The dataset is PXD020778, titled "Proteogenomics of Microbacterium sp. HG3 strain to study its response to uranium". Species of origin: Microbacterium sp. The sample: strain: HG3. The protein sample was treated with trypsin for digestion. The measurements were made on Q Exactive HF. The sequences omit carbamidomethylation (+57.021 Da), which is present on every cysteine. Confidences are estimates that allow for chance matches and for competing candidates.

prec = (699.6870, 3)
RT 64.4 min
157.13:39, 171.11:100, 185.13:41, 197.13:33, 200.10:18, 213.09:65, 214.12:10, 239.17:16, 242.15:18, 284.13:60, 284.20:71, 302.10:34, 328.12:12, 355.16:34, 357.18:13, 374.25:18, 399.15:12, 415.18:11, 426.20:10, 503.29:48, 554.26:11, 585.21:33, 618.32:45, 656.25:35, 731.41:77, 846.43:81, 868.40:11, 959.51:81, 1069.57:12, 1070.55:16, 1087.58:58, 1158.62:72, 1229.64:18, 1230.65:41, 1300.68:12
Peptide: LGLADDPDAAAQIDLDEARK (50%); alternatively LGLADDPDAAAQLDLDEARK (50%)
I/L variants: identical fragment masses.
Neutral mass: 2096.039 Da
Explained peaks, taking the likeliest candidate:
| m/z | ion |
|---|---|
| 374.25 | y3 |
| 503.29 | y4 |
| 618.32 | y5 |
| 731.41 | y6 |
| 846.43 | y7 |
| 959.51 | y8 |
| 1087.58 | y9 |
| 1158.62 | y10 |
| 1229.64 | y11 |
| 1300.68 | y12 |
| 171.11 | b2 |
| 284.20 | b3 |
| 868.40 | b9 |
| 1069.57 | y9-H2O |
| 1070.55 | y9-NH3 |
| 157.13 | LA-CO internal |
| 185.13 | LA internal |
| 200.10 | AQ internal |
| 213.09 | DP internal |
| 214.12 | AAA internal |
| 242.15 | QI internal |
| 284.13 | PDA internal |
| 302.10 | ADD internal |
| 328.12 | DDP internal |
| 355.16 | PDAA internal |
| 357.18 | QID internal |
| 399.15 | ADDP internal |
| 415.18 | LADD internal |
| 554.26 | PDAAAQ internal |